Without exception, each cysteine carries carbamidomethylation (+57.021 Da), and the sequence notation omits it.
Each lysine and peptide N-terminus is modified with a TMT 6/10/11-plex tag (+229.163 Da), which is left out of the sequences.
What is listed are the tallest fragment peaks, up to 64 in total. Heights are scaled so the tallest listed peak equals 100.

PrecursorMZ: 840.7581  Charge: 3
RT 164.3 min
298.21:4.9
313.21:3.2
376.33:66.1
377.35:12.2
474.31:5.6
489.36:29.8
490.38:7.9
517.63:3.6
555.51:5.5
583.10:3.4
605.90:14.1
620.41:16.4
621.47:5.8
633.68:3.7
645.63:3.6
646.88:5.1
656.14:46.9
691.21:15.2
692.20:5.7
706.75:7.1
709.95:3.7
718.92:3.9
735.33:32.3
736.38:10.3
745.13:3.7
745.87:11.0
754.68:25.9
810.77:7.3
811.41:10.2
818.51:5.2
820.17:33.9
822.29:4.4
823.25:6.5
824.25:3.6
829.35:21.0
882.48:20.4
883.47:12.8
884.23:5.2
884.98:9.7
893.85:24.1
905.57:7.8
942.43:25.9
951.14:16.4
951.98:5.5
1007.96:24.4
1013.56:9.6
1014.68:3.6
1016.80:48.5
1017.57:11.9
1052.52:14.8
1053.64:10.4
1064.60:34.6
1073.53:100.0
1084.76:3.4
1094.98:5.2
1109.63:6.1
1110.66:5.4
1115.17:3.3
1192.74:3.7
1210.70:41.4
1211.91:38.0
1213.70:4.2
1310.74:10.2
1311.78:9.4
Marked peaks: 376.33 y1 | 489.36 y2 | 620.41 y3 | 882.48 y5 | 1013.56 y6 | 1213.70 y8 | 1310.74 y9 | 656.14 y9²⁺ | 474.31 b2 | 818.51 b5 | 905.57 b6 | 1052.52 b7 | 1109.63 b8 | 1210.70 b9 | 605.90 b9²⁺ | 718.92 b11²⁺ | 754.68 b12²⁺ | 820.17 b13²⁺ | 893.85 b14²⁺ | 951.14 b15²⁺ | 1016.80 b16²⁺ | 646.88 y9-H2O²⁺ | 709.95 b11-H2O²⁺ | 735.33 y4 or y11²⁺ | 377.35 y1 M+1 | 490.38 y2 M+1 | 621.47 y3 M+1 | 883.47 y5 M+1 | 1014.68 y6 M+1 | 1053.64 b7 M+1 | 1311.78 y9 M+1
Match: PFTQDSFGTPEAMFDMLK - 99%
PTMs: only the fixed ones
Formula: C109[13C]8H176N22[15N]2O33S2
Precursor error: +1.7 ppm
Bonds covered: 14 of 17
Protein match: E3 ubiquitin-protein ligase HERC2 (PAPYR_6903, A0ABQ8UH86)
Species: Paratrimastix pyriformis
Measured neutral mass: 2519.252 Da
Residues the ladder does not order: P1-F2, T3-D5

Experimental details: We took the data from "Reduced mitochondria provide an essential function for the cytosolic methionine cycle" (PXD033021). Sample: Paratrimastix pyriformis. The protease used was trypsin. Instrument used: Orbitrap Fusion. Fragmentation used: CID. MS2 resolution: low (0.5 m/z tolerance).